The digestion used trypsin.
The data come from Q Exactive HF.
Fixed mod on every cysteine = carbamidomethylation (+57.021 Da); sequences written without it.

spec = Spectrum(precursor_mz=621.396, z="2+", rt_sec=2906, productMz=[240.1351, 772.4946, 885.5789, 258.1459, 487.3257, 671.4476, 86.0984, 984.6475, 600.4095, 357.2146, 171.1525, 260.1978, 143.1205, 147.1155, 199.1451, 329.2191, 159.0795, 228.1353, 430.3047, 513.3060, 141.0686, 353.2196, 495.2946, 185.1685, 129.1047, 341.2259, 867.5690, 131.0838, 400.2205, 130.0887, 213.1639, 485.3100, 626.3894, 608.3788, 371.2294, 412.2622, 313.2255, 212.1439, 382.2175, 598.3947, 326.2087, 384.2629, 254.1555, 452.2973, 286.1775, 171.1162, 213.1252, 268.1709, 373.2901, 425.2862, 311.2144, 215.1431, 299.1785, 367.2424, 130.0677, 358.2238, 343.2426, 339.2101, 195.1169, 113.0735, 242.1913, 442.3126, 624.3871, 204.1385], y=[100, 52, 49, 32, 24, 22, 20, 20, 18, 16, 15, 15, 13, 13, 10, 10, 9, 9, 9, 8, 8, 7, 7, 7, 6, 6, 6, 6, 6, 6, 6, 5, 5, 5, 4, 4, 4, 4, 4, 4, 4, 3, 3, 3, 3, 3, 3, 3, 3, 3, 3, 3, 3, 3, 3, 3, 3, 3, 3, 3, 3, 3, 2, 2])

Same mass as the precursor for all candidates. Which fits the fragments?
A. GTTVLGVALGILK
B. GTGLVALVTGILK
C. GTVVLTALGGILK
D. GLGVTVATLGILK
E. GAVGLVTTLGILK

C - GTVVLTALGGILK.

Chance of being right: 99%
Fragment annotation: y1 +K at 147.12, y2 +L at 260.20, y4 +GI at 430.30, y5 +G at 487.33, y6 +L at 600.41, y7 +A at 671.45, y8 +T at 772.49, y9 +L at 885.58, y10 +V at 984.65, b2 +GT at 159.08, b3 +V at 258.15, b4 +V at 357.21, y1-NH3 at 130.09, y9-H2O at 867.57, b2-H2O at 141.07, b3-H2O at 240.14, a2 at 131.08, a4 at 329.22, int VV at 199.15, int LGG at 228.14, int LTA at 286.18, imm(L/I) at 86.10